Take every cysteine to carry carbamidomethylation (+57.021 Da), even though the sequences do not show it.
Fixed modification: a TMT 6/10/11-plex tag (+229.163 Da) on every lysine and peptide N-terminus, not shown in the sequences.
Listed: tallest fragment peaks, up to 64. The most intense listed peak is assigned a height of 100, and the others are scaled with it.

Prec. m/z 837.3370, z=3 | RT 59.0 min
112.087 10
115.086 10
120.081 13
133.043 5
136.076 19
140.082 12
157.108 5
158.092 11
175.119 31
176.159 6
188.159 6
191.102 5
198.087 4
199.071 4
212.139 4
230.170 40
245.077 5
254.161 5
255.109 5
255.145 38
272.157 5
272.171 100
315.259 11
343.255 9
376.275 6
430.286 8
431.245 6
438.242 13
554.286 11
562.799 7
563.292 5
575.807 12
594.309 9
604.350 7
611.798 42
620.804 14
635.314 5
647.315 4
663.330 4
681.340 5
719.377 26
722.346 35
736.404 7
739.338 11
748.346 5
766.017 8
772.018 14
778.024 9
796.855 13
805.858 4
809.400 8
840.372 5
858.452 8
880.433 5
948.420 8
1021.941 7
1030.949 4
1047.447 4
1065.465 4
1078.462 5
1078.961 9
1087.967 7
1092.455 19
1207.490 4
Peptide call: LSSSDRYS[+79.9663]DAS[+79.9663]DDSFSEPR
Assignment confidence: medium, 65%
Next best: LSSSDRYS[+79.9663]DASDDS[+79.9663]FSEPR (very low, 30%)
Same sequence; the site is what is uncertain.
Protein: CTP synthase 2 (CTPS2, Q9NRF8)
Location: 561-579
Observed mass: 2508.989 Da
Annotation (first sequence): 112.087 [imm(R-NH3)] | 120.081 [imm(F)] | 136.076 [imm(Y)] | 157.108 [y(1)-H2O] | 158.092 [y(1)-NH3] | 175.119 [y(1)] | 230.170 [cleaved tag] | 254.161 [y(2)-H2O] | 255.145 [y(2)-NH3] | 272.171 [y(2)] | 315.259 [a(1)] | 343.255 [b(1)] | 430.286 [b(2)] | 438.242 [b(6)^2] | 554.286 [b(8)-H3PO4^2] | 604.350 [b(4)] | 611.798 [b(9)-H3PO4^2] | 635.314 [y(5)] | 647.315 [b(10)-H3PO4^2] | 719.377 [b(5)] | 722.346 [y(6)] | 858.452 [b(6)-NH3] | 1092.455 [y(10)-H3PO4] | 1207.490 [y(11)-H3PO4]

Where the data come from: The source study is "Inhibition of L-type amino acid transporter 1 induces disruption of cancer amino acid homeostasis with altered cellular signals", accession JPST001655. The sample comes from Homo sapiens. Conditions of this sample: material: biliary tract cancer cells; strain: KKU-100; time: 30 min; extract: Fe(III)-IMAC phosphopeptide enrichment. Digestion protease: trypsin. The instrument used was Q Exactive.